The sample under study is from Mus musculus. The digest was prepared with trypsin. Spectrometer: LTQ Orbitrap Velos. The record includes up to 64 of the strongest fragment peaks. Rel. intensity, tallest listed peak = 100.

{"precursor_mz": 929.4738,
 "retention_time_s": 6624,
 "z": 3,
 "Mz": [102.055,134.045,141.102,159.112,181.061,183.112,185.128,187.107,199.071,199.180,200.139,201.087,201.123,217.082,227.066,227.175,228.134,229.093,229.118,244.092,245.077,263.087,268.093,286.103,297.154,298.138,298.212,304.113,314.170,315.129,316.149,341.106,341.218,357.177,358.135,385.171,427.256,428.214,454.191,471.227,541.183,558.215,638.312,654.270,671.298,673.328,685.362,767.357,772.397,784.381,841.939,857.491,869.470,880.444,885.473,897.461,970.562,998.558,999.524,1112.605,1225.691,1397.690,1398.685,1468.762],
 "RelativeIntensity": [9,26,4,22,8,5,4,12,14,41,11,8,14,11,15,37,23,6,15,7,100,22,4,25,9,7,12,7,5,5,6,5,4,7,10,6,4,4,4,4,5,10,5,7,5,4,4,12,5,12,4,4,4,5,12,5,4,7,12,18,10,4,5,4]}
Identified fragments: 134.05 y1 +D | 263.09 y2 +E | 227.18 b2 +LL | 298.21 b3 +A | 427.26 b4 +E | 784.38 b7 +NNE | 897.46 b8 +I | 841.94 b15 2+ | 245.08 y2-H2O | 638.31 b6-NH3 | 767.36 b7-NH3 | 880.44 b8-NH3 | 199.18 a2 | 869.47 a8 | 159.11 int. SV-CO | 183.11 int. IS-H2O | 185.13 int. LA | 187.11 int. SV | 199.07 int. SE-H2O | 200.14 int. NI-CO | 201.09 int. AE | 201.12 int. IS | 217.08 int. SE | 228.13 int. NI | 229.09 int. NN | 229.12 int. VE | 244.09 int. EN | 286.10 int. SES-H2O | 298.14 int. ESV-H2O | 304.11 int. SES | 314.17 int. LAE | 315.13 int. AEN | 316.15 int. ESV | 341.22 int. INL | 357.18 int. NEI | 358.14 int. ENN | 428.21 int. LAEN | 102.06 immonium E
Match: LLAENNEIISNIRDSVINLSESVED [high]
PTMs: none
Formula: C117H196N32O46
Theoretical neutral mass: 2785.3981 Da
Precursor error: +0.5 ppm
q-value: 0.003
Residues whose order the peaks leave open: N5-E7, I9-S15, V16-V23